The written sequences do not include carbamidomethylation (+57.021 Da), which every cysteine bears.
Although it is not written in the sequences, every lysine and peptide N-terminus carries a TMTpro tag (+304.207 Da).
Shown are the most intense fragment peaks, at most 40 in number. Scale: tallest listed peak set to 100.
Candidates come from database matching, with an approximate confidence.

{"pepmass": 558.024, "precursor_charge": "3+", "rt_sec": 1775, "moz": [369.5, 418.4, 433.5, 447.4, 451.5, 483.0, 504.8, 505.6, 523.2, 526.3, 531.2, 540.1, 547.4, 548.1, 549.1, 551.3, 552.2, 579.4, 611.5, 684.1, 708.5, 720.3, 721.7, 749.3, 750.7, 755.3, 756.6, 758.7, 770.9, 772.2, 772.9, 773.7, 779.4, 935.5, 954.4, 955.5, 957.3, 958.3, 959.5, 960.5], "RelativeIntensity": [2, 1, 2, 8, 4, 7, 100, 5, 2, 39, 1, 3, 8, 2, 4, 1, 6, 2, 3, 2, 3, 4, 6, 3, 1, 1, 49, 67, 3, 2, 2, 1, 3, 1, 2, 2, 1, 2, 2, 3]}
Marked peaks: 451.5 (y1) | 708.5 (y3) | 779.4 (y4) | 447.4 (b3(2+)) | 483.0 (b4(2+)) | 547.4 (b5(2+)) | 611.5 (b6(2+)) | 552.2 (prec-18(3+))
Assignment: KGVAEQK
Reliability: high
Mods: only the fixed ones | Monoisotopic mass: 1671.0501 Da | Explained intensity: 12% | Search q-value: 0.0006 | From protein: DNA-dependent protein kinase catalytic subunit (PRKDC, P78527) | Residues: 2746-2752 | Species: Homo sapiens | Measured neutral mass: 1671.050 Da | Order taken from the database: K1-V3

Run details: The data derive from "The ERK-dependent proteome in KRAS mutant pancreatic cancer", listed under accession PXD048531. Sample source (organism): Homo sapiens. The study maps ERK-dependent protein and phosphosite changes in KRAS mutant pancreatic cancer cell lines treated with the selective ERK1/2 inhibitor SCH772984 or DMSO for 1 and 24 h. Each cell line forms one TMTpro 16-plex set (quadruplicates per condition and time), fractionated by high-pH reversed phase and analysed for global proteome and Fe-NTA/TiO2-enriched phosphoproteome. The sample: material: cultured cells; health: pancreatic ductal adenocarcinoma (KRAS mutant); extract: total peptides (global proteome); multiplexed conditions: SCH772984 1 uM vs vehicle (DMSO), 1 h and 24 h; fraction: 15. Enzyme used for proteolysis: trypsin. Precursors were fragmented using CID; instrument: Orbitrap Fusion Lumos. Low-resolution MS/MS; allow 0.5 m/z on fragment masses.